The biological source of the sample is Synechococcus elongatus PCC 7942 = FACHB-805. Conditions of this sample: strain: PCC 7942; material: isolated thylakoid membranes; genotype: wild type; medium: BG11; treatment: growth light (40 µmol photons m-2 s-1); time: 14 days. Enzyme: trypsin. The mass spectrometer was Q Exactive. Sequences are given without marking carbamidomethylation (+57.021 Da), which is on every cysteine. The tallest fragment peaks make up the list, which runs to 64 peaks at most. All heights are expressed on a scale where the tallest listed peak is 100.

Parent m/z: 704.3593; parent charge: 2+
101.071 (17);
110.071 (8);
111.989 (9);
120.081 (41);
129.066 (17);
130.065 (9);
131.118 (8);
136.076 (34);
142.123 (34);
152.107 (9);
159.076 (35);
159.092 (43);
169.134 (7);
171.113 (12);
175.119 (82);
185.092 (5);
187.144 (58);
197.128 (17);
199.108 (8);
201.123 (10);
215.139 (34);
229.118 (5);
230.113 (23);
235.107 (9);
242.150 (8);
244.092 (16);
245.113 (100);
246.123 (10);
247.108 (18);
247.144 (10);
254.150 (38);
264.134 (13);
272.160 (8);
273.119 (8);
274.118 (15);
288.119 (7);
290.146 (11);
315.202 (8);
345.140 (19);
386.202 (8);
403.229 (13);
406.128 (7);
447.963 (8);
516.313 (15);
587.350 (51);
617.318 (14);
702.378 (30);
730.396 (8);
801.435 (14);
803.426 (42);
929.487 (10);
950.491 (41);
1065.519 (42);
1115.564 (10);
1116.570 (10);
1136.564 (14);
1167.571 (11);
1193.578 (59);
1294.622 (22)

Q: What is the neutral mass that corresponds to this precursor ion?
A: That works out to 1406.704 Da: (m/z − 1.00728) × 2.

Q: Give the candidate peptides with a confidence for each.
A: ITGADFTDAIIDR [99%]

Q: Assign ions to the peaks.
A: [(101.071, "int(GA-CO)"), (120.081, "Imm-F"), (129.066, "int(GA)"), (159.076, "int(TG)"), (175.119, "y1"), (187.144, "a2"), (197.128, "b2-H2O"), (201.123, "int(ID-CO)"), (215.139, "b2"), (229.118, "int(ID)"), (230.113, "int(TGA)"), (244.092, "int(GAD)"), (254.150, "b3-H2O"), (272.160, "b3"), (273.119, "y2-NH3"), (288.119, "int(TDA)"), (290.146, "y2"), (345.140, "int(TGAD)"), (386.202, "y3-NH3"), (403.229, "y3"), (516.313, "y4"), (587.350, "y5"), (702.378, "y6"), (803.426, "y7"), (950.491, "y8"), (1065.519, "y9"), (1136.564, "y10"), (1193.578, "y11"), (1294.622, "y12")]

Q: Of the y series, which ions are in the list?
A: y1, y2, y3, y4, y5, y6, y7, y8, y9, y10, y11 and y12.

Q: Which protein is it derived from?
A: Pentapeptide repeat (Synpcc7942_1361, Q31NH8), residues 127 to 139.

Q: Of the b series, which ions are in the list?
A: b2 and b3.

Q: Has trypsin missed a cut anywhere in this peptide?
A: Missed sites: 0.